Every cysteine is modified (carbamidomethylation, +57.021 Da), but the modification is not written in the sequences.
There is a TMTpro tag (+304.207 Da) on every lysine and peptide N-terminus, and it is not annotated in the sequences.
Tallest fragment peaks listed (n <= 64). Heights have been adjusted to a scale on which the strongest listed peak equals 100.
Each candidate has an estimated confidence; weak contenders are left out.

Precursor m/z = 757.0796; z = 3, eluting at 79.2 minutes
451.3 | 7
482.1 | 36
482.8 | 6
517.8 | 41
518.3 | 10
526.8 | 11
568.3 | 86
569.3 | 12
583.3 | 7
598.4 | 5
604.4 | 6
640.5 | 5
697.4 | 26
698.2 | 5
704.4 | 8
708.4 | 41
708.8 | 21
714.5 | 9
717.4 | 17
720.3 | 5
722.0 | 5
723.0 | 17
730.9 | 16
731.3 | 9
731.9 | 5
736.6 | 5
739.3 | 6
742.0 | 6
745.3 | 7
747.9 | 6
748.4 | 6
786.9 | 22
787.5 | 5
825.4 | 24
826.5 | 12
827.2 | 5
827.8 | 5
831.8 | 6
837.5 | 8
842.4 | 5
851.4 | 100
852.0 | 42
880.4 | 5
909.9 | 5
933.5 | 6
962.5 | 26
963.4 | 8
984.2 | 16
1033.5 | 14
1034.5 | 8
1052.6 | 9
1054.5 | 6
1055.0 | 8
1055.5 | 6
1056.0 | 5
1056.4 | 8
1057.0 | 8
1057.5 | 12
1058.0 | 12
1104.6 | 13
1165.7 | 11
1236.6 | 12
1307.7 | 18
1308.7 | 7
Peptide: VAELYTALAAHQEPPARQ, 99%
Modifications: only the fixed ones | Molecular formula: C95[13C]7H162N26[15N]2O30 | Precursor error: -0.8 ppm | Intensity explained: 59% | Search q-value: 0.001 | Stretches of unproven order: A2-E3, T6-A7, P14-A16
Ion assignments:
| m/z | ion |
|---|---|
| 568.3 | y5 |
| 697.4 | y6 |
| 825.4 | y7 |
| 962.5 | y8 |
| 1033.5 | y9 |
| 1104.6 | y10 |
| 933.5 | y17²⁺ |
| 604.4 | b3 |
| 717.4 | b4 |
| 880.4 | b5 |
| 1052.6 | b7 |
| 526.8 | b7²⁺ |
| 1165.7 | b8 |
| 1236.6 | b9 |
| 1307.7 | b10 |
| 723.0 | b11²⁺ |
| 786.9 | b12²⁺ |
| 851.4 | b13²⁺ |
| 984.2 | b16²⁺ |
| 708.4 | b17³⁺ |
| 842.4 | b13-H2O²⁺ |
| 569.3 | y5+i |
| 698.2 | y6+i |
| 826.5 | y7+i |
| 963.4 | y8+i |
| 1034.5 | y9+i |
| 1308.7 | b10+i |

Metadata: The sample originates from Streptomyces formicae. Experimental condition: material: whole-cell biomass; medium: SFM agar; time: 5 days growth. The digestion used trypsin. For these measurements the instrument was Orbitrap Eclipse and fragmentation was done by CID. Fragment tolerance: 0.5 m/z.